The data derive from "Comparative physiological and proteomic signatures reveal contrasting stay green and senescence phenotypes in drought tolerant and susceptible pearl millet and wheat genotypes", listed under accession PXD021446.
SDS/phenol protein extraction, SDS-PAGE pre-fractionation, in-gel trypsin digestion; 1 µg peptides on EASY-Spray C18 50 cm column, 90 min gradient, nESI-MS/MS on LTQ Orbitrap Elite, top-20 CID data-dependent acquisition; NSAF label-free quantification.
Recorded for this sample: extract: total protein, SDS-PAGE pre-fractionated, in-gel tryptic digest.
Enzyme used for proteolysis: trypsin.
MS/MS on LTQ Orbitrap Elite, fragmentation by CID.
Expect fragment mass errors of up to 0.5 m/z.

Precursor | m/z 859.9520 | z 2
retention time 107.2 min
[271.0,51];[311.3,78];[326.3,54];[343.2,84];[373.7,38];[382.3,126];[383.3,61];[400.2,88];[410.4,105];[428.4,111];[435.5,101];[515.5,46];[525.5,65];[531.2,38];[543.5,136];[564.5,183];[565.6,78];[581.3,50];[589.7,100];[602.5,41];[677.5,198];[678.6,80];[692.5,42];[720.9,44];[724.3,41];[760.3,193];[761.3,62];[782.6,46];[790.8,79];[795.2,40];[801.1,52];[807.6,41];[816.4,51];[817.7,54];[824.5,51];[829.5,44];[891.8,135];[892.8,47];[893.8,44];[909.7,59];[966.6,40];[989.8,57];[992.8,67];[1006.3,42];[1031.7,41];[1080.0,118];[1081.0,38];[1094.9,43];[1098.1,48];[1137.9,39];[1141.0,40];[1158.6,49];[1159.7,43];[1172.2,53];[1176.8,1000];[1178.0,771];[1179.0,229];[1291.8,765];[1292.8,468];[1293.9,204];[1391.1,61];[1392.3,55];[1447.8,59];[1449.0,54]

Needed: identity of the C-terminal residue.
Residue: arginine (R).

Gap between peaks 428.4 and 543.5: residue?
Observed difference: 115.1. Matching residue: aspartate (D). Residue mass: 115.0.

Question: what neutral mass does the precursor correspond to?
1717.889 Da, calculated as (m/z − 1.00728) × 2.

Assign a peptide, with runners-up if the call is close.
EAAGVDPSTTLLEFLR, confident

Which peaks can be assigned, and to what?
y3 435.5 | y4 564.5 | y5 677.5 | y6 790.8 | y7 891.8 | y8 992.8 | y9 1080.0 | y10 1176.8 | y11 1291.8 | y12 1391.1 | y14++ 760.3 | b5 428.4 | b6 543.5 | b4-H2O 311.3 | b5-H2O 410.4 | b6-H2O 525.5 | b12-H2O 1137.9 | a6 515.5 | y4 isotope 565.6 | y5 isotope 678.6 | y7 isotope 892.8 | y9 isotope 1081.0 | y11 isotope 1292.8

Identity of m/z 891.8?
Peak m/z 891.8 -> y7: the last 7 residues (TLLEFLR), charge 1+.

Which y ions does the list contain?
y3, y4, y5, y6, y7, y8, y9, y10, y11, y12 and y14.

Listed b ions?
b5 and b6.

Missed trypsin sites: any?
No site was missed.